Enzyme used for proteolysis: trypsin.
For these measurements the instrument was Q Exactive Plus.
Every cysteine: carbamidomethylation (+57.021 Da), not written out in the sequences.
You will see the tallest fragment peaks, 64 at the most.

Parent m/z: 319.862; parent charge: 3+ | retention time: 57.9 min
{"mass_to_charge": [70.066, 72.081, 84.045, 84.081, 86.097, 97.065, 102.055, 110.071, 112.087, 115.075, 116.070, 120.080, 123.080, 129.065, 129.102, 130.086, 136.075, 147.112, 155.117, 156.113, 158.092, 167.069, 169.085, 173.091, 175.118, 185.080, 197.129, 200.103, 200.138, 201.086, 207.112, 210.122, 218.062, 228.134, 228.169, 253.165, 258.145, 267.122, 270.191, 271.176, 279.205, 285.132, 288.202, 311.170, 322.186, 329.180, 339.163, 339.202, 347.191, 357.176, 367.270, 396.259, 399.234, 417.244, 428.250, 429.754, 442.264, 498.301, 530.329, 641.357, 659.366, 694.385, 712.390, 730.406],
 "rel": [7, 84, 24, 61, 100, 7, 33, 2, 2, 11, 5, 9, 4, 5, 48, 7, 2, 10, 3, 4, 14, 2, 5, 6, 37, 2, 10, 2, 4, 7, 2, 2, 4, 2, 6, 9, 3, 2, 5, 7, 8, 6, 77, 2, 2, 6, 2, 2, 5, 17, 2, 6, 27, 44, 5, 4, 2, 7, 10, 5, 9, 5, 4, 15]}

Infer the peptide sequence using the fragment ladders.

The neutral mass is 956.564 Da for the 3+ precursor at m/z 319.862.

y series, read from the C-terminus, starting from water plus a proton (19.018):
y1 175.118: +156.100 = R
y2 288.202: +113.084 = L/I
y3 417.244: +129.042 = E
y4 530.329: +113.085 = L/I
y5 659.366: +129.037 = E
y6 730.406: +71.040 = A
Intact peptide (MH+) less the final y ion: 227.17 = a mass that would fit K + V

We read the b series from the N-terminus, starting from a proton (1.007):
b2 228.169: +227.162 = a mass that would fit K + V
b4 428.250: +200.081 = a mass that would fit A + E

So far the sequence reads [gap 227.162]AELELR, with masses in place of the unread parts. L = Leu or Ile.

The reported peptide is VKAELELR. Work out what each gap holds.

- VK: calculated 227.163, observed 227.162
Peptide mass: 956.565 Da (calculated).

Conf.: confident, 99%
Identified fragments: 175.118: y1 | 288.202: y2 | 417.244: y3 | 530.329: y4 | 659.366: y5 | 730.406: y6 | 429.754: y7++ | 228.169: b2 | 428.250: b4 | 158.092: y1-NH3 | 270.191: y2-H2O | 399.234: y3-H2O | 641.357: y5-H2O | 712.390: y6-H2O | 173.091: internal-AE-CO | 200.138: internal-KA | 201.086: internal-AE | 311.170: internal-KAE-H2O | 329.180: internal-KAE | 442.264: internal-KAEL | 72.081: imm(V) | 84.045: imm(E-H2O) | 84.081: imm(K-NH3) | 86.097: imm(L/I) | 102.055: imm(E) | 112.087: imm(R-NH3)